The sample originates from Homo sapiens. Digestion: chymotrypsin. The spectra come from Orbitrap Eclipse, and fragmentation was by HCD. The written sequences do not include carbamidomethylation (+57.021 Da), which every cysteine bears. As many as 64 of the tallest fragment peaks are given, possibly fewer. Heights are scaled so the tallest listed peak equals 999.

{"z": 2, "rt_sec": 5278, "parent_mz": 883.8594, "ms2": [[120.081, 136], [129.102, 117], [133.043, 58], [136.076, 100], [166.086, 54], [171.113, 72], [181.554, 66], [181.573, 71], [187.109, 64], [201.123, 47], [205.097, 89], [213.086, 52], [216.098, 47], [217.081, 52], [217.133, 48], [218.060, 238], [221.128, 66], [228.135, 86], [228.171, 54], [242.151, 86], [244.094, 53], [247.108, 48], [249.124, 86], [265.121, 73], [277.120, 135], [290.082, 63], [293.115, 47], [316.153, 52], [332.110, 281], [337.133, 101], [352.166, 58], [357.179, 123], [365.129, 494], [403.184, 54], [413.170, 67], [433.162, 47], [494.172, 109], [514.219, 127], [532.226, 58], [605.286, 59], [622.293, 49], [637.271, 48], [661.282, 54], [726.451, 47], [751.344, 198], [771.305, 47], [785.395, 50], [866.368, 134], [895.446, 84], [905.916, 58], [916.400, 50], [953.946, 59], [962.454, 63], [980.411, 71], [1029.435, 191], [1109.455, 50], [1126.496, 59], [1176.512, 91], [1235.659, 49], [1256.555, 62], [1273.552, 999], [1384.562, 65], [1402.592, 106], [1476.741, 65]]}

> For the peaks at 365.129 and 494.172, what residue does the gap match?
The spacing comes out at 129.043. That corresponds to glutamate (E), residue mass 129.043.

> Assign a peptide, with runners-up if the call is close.
CGFEPFYDERGDQF - 0.99

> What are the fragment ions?
  120.081 immonium F
  133.043 a1
  136.076 immonium Y
  166.086 y1
  205.097 int GF
  216.098 int DQ-CO
  218.060 b2
  244.094 int DQ
  277.120 y2-NH3
  337.133 a3
  365.129 b3
  494.172 b4
  622.293 y5
  637.271 y10++
  751.344 y6
  866.368 y7
  1029.435 y8
  1176.512 y9
  1273.552 y10
  1384.562 y11-H2O
  1402.592 y11

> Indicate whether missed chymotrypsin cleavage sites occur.
3, C-terminal to F3, F6 and Y7.

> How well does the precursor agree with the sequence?
The calculated m/z is 883.8594, so the error is 0.0 ppm.